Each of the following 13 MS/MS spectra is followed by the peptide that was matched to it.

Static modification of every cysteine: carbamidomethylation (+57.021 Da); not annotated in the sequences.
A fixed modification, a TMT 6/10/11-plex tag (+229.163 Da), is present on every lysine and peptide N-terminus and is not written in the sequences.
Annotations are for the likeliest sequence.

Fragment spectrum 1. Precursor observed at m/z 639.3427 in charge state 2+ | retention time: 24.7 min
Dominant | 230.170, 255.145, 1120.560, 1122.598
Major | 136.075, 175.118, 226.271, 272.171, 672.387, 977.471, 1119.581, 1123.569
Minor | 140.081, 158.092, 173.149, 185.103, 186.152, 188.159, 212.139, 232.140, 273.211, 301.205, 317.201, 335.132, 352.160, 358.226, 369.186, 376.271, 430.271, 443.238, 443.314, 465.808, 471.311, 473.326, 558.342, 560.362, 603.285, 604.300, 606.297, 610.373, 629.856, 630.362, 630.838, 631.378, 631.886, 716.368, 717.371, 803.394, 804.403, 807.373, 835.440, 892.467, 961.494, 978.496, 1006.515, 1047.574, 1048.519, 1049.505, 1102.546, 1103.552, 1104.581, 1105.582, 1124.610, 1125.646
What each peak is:
136.08	Imm-Y
158.09	y1-17
175.12	y1
230.17	intact tag
255.15	y2-17
272.17	y2
273.21	a1
301.21	b1
335.13	int(NYG)
352.16	y6-17^2
358.23	b2
369.19	y3-17
443.24	y4
443.31	a3
471.31	b3
558.34	b4
606.30	y5
630.84	parent-17^2
672.39	b5
807.37	y7
835.44	b6
892.47	b7
977.47	y9
1006.52	b8
1103.55	b9
Suggested sequence: AGLSNYGNPR [99%]
PTMs: only the fixed ones
Source protein: Glucose-6-phosphate exchanger SLC37A4 (SLC37A4, O43826)
Position in protein: 291-300
Protein's organism: Homo sapiens
Measured neutral mass: 1276.671 Da
Order not shown by the fragments: none

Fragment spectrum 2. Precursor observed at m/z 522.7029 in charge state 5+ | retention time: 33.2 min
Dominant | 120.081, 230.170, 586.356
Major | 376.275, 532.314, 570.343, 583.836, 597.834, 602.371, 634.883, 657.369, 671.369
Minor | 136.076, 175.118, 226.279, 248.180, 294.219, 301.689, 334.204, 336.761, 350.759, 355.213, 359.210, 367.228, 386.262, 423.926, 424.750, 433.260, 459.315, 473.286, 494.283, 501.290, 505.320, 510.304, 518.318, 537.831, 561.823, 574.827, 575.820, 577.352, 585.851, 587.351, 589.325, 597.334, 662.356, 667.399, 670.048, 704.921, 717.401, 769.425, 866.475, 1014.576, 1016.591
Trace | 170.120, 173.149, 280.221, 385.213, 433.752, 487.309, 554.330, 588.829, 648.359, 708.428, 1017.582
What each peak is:
120.08	Imm-F
230.17	intact tag
301.69	y3^2
355.21	b4^2
367.23	b1
376.28	y1
424.75	b5-17^2
433.26	b5^2
487.31	y2-18
505.32	y2
532.31	b7^2
537.83	y5^2
570.34	int(PKD)
577.35	y6-18^2
586.36	y6^2
588.83	b8-18^2
589.33	b8-17^2
597.83	b8^2
602.37	y3
634.88	y7^2
662.36	b9-18^2
667.40	int(PPKD)
670.05	b13^3
671.37	b9^2
717.40	y4
Suggested sequence: HTQIRPTMFPPKDPEK [99%]
PTMs: only the fixed ones
Source protein: RNA cytosine C(5)-methyltransferase NSUN2 (NSUN2, Q08J23)
Position in protein: 385-400
Protein's organism: Homo sapiens
Measured neutral mass: 2608.478 Da
Order not shown by the fragments: T2-I4, P6-T7

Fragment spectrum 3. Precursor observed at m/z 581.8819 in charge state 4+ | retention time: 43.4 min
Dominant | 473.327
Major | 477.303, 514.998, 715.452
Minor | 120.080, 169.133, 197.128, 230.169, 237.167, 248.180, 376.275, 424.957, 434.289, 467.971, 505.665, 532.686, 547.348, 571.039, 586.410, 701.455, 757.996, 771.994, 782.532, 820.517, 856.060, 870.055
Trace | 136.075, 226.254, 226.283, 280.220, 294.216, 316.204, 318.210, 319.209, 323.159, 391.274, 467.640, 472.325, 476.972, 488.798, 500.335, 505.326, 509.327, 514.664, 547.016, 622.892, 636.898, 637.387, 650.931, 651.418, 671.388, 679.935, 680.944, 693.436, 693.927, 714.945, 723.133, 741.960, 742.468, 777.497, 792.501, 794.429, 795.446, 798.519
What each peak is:
169.13	int(PV-28)
197.13	int(PV)
230.17	intact tag
237.17	y2^2
294.22	b1^2
376.28	y1
391.27	b4^3
434.29	b5^3
473.33	y2
477.30	b6^3
515.00	b7^3
547.35	b8^3
586.41	y3
650.93	b5^2
715.45	b6^2
771.99	b7^2
782.53	y5
820.52	b8^2
870.06	b9^2
Suggested sequence: KLNKEELPVIPK [99%]
PTMs: only the fixed ones
Source protein: Coiled-coil domain-containing protein 86 (CCDC86, Q9H6F5)
Position in protein: 226-237
Protein's organism: Homo sapiens
Measured neutral mass: 2323.498 Da
Order not shown by the fragments: L2-K4

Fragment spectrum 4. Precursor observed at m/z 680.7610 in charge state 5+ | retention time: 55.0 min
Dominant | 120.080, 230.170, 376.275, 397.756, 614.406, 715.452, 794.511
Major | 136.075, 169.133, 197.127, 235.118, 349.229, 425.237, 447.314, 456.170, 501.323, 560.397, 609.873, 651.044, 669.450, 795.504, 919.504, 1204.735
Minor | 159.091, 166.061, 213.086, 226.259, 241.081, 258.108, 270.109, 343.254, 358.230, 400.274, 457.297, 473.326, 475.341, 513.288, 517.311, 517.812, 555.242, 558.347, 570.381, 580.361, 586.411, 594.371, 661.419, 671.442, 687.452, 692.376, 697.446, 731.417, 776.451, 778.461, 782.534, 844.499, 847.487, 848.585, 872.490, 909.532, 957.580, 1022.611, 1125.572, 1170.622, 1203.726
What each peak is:
120.08	Imm-F
136.08	Imm-Y
169.13	int(PV-28)
197.13	int(PV)
213.09	int(PD)
230.17	intact tag
235.12	int(PH)
258.11	int(QE)
270.11	int(PDG)
343.25	b1
349.23	y4^2
376.28	y1
397.76	y5^2
400.27	b2
425.24	int(PVLD)
447.31	y2
456.17	int(PDGAD)
473.33	a3
501.32	b3
555.24	int(PDGADV)
560.40	y3
586.41	a4
609.87	y9^2
614.41	b4
697.45	y4
715.45	b5
794.51	y5
909.53	y6
1022.61	y7
1170.62	b10
Suggested sequence: LGTITPDGADVYSFQEEEPVLDPHLAK [99%]
PTMs: only the fixed ones
Source protein: Ubiquitin carboxyl-terminal hydrolase 13 (USP13, Q92995)
Position in protein: 260-286
Protein's organism: Homo sapiens
Measured neutral mass: 3398.769 Da
Order not shown by the fragments: P6-D10, V11-E18, P19-V20

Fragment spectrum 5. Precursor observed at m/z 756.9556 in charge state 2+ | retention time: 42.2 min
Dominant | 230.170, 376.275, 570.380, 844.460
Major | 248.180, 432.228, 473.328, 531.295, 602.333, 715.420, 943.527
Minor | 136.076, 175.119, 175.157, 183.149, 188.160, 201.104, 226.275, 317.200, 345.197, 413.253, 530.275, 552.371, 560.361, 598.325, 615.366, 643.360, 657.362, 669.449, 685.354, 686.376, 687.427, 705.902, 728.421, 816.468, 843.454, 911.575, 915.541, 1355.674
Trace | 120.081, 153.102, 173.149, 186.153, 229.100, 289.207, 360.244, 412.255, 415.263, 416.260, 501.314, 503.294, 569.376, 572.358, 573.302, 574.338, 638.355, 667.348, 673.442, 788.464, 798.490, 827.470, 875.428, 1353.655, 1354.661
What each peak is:
230.17	intact tag
289.21	a1
317.20	b1
376.28	y1
432.23	b2
473.33	y2
531.30	b3
552.37	y3-18
570.38	y3
574.34	a4
602.33	b4
669.45	y4
687.43	a5
715.42	b5
798.49	y5
816.47	a6
844.46	b6
911.58	y6
943.53	b7
Suggested sequence: SDVALEVPPK [99%]
PTMs: only the fixed ones
Source protein: Lymphoid-specific helicase (HELLS, Q9NRZ9)
Position in protein: 454-463
Protein's organism: Homo sapiens
Measured neutral mass: 1511.897 Da
Order not shown by the fragments: none

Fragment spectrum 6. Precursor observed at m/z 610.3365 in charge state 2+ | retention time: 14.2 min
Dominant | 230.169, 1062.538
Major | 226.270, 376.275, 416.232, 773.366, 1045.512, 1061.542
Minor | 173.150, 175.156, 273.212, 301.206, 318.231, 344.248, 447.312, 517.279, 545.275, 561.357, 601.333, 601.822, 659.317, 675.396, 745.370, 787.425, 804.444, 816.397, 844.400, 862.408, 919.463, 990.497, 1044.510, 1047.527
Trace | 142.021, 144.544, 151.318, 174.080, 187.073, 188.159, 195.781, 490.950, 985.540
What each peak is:
230.17	intact tag
273.21	a1
301.21	b1
376.28	y1
416.23	b2
447.31	y2
517.28	a3
545.28	b3
561.36	y3
601.33	parent-18^2
601.82	parent-17^2
659.32	b4
675.40	y4
745.37	a5
773.37	b5
804.44	y5
816.40	a6
844.40	b6
919.46	y6
Suggested sequence: ADENNAK [99%]
PTMs: only the fixed ones
Source protein: Protein virilizer homolog (VIRMA, Q69YN4)
Position in protein: 881-887
Protein's organism: Homo sapiens
Measured neutral mass: 1218.658 Da
Order not shown by the fragments: none

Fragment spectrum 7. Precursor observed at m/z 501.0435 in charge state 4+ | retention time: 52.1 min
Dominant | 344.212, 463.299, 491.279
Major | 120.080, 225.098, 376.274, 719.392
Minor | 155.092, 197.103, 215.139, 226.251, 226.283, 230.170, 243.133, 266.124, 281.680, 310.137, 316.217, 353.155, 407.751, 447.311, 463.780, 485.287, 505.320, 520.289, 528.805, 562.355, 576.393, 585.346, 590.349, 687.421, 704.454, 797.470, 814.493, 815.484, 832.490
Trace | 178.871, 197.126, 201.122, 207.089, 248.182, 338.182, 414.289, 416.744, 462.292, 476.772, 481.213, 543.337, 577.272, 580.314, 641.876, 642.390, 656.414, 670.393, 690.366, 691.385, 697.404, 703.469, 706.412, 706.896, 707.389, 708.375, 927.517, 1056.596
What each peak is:
120.08	Imm-F
197.10	int(SH-28)
201.12	int(IS)
207.09	int(SH-18)
215.14	int(EL-28)
225.10	int(SH)
230.17	intact tag
243.13	int(EL)
266.12	int(HQ)
316.22	a1
338.18	int(ISH)
344.21	b1
353.16	int(SHQ)
376.27	y1
407.75	y5-18^2
463.30	y2
476.77	y6-17^2
481.21	int(SHQQ)
485.29	y6^2
491.28	b2
520.29	y7-17^2
528.81	y7^2
562.36	a3
576.39	y3
585.35	y8^2
590.35	b3
641.88	y9^2
687.42	y4-17
697.40	y10-18^2
704.45	y4
706.41	y10^2
719.39	b4
814.49	y5-18
815.48	y5-17
1056.60	y7
Suggested sequence: NFVELISHQQLSK [99%]
PTMs: only the fixed ones
Source protein: Testis-expressed protein 10 (TEX10, Q9NXF1)
Position in protein: 185-197
Protein's organism: Homo sapiens
Measured neutral mass: 2000.145 Da
Order not shown by the fragments: H8-Q9

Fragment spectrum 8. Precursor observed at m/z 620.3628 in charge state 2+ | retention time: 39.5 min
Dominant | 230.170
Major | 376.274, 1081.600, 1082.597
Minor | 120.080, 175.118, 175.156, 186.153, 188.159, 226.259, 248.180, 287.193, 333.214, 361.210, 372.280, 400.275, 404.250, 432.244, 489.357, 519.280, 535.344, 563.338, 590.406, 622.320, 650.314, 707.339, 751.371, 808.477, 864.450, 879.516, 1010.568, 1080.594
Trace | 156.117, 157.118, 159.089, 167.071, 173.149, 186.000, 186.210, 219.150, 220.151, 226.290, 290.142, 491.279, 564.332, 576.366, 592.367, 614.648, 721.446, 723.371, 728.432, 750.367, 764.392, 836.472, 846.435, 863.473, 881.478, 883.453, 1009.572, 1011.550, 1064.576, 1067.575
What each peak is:
230.17	intact tag
333.21	a1
361.21	b1
376.27	y1
404.25	a2
432.24	b2
489.36	y2
491.28	a3
519.28	b3
590.41	y3
622.32	a4
650.31	b4
721.45	y4
723.37	a5
751.37	b5
808.48	y5
846.44	b6-18
864.45	b6
879.52	y6
Suggested sequence: MASMTIK [99%]
PTMs: only the fixed ones
Source protein: Small subunit processome component 20 homolog (UTP20, O75691)
Position in protein: 2345-2351
Protein's organism: Homo sapiens
Measured neutral mass: 1238.711 Da
Order not shown by the fragments: none

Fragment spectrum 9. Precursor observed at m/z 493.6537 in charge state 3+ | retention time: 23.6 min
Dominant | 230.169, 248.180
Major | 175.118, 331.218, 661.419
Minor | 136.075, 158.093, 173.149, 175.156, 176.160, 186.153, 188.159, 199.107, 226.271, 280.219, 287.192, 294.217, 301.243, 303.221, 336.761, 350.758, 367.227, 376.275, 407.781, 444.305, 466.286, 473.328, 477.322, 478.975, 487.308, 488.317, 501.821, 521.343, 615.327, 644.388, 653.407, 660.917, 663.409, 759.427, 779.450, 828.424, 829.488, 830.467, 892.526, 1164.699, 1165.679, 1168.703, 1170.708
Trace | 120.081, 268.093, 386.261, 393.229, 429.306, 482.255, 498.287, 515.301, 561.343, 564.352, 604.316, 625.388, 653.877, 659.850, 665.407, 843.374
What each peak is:
230.17	intact tag
294.22	b1^2
350.76	b2^2
376.28	y1
407.78	b3^2
477.32	y2
501.82	b5^2
564.35	y3
665.41	y4
779.45	y5
892.53	y6
Suggested sequence: KLNTSTK [90%]
PTMs: only the fixed ones
Source protein: ATPase family AAA domain-containing protein 5 (ATAD5, Q96QE3)
Position in protein: 780-786
Protein's organism: Homo sapiens
Measured neutral mass: 1477.939 Da
Order not shown by the fragments: none

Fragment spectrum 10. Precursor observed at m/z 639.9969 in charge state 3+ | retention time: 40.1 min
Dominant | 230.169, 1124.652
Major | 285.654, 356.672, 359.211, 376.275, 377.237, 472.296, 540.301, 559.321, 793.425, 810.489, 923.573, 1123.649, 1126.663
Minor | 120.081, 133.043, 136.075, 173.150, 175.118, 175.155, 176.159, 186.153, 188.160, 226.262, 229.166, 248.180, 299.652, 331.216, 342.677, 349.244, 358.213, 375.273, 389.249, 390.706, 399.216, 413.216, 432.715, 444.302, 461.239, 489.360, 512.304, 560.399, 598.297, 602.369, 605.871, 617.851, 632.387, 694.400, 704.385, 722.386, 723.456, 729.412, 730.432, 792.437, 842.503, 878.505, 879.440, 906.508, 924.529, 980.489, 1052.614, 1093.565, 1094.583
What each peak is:
120.08	Imm-F
133.04	Imm-C(cam)
175.12	y1
230.17	intact tag
299.65	b3^2
356.67	b4^2
389.25	y3
413.22	b5^2
461.24	b2
598.30	b3
879.44	y7
980.49	y8
1093.57	y9
Suggested sequence: ACHNLLTFNNDTLR [90%]
PTMs: only the fixed ones
Source protein: Activating molecule in BECN1-regulated autophagy protein 1 (AMBRA1, Q9C0C7)
Position in protein: 570-583
Protein's organism: Homo sapiens
Measured neutral mass: 1916.969 Da
Order not shown by the fragments: A1-C2, F8-D11, T12-L13

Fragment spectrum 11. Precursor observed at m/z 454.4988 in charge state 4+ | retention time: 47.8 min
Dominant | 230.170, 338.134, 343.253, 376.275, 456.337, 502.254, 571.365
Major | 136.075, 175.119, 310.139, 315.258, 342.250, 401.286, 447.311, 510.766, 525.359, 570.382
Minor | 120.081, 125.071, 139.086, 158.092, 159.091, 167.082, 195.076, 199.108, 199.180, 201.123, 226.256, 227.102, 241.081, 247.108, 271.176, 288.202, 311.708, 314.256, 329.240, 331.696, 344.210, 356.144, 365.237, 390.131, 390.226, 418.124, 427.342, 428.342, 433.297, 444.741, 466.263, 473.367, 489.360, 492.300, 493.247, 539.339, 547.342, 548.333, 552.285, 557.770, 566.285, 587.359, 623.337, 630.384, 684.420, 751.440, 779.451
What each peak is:
120.08	Imm-F
158.09	y1-17
159.09	Imm-W
175.12	y1
230.17	intact tag
271.18	y2-17
288.20	y2
331.70	b3^2
401.29	y3
444.74	b5^2
493.25	b6-18^2
502.25	b6^2
557.77	b7-17^2
566.29	b7^2
587.36	y4
684.42	y5
Suggested sequence: EFRPEDQPWLLR [99%]
PTMs: only the fixed ones
Source protein: General transcription factor IIF subunit 1 (GTF2F1, P35269)
Position in protein: 90-101
Protein's organism: Homo sapiens
Measured neutral mass: 1813.966 Da
Order not shown by the fragments: E1-R3, P4-E5

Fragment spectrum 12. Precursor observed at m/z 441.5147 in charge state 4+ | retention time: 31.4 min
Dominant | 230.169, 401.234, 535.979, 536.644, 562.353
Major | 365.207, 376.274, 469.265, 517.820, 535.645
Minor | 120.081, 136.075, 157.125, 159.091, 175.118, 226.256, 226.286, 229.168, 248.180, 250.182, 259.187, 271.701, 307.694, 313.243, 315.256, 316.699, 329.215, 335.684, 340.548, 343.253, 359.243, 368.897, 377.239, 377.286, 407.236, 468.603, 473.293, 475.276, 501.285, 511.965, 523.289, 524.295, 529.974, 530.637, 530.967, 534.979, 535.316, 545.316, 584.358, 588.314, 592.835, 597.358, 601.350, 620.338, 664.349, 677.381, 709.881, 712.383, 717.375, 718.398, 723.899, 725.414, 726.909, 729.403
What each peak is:
159.09	Imm-W
230.17	intact tag
250.18	b2^2
307.69	b3^2
315.26	a1
343.25	b1
359.24	y1-17
365.21	b4^2
376.27	y1
401.23	b6^3
517.82	y4^2
535.32	b5-17^2
562.35	y2
588.31	int(DDK)
592.84	b6-17^2
597.36	b3-17
601.35	b6^2
677.38	y3
712.38	b4-17
729.40	b4
Suggested sequence: IRDDKDWK [99%]
PTMs: only the fixed ones
Source protein: DNA ligase 3 (LIG3, P49916)
Position in protein: 810-817
Protein's organism: Homo sapiens
Measured neutral mass: 1762.030 Da
Order not shown by the fragments: none

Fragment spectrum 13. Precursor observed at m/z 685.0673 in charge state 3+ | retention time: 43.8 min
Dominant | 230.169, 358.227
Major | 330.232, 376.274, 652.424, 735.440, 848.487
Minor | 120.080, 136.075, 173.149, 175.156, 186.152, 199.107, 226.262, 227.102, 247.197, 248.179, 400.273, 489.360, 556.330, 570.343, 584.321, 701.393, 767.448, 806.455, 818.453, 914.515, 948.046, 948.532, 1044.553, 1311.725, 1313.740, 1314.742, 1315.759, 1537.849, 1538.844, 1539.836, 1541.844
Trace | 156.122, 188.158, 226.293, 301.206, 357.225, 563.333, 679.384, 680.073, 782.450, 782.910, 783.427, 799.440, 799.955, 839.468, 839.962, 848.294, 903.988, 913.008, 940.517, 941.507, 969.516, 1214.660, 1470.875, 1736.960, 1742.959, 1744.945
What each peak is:
120.08	Imm-F
136.08	Imm-Y
199.11	int(PT)
227.10	int(PE)
230.17	intact tag
330.23	a1
358.23	b1
376.27	y1
489.36	y2
556.33	a3
570.34	b6^2
584.32	b3
652.42	y3
701.39	b8^2
735.44	y8^2
767.45	y4
799.96	y9^2
818.45	int(PTKFD)
839.47	b10^2
839.96	b10^2 iso1
848.49	y10^2
914.52	y5
Suggested sequence: QPEPTKFDYLK [99%]
PTMs: only the fixed ones
Source protein: Arginine-hydroxylase NDUFAF5, mitochondrial (NDUFAF5, Q5TEU4)
Position in protein: 62-72
Protein's organism: Homo sapiens
Measured neutral mass: 2052.180 Da
Order not shown by the fragments: P4-K6

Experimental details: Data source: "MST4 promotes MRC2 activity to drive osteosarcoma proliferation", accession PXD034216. Species of origin: Homo sapiens. Peptides were produced with trypsin as the protease. Precursors were fragmented using HCD; instrument: Orbitrap Fusion.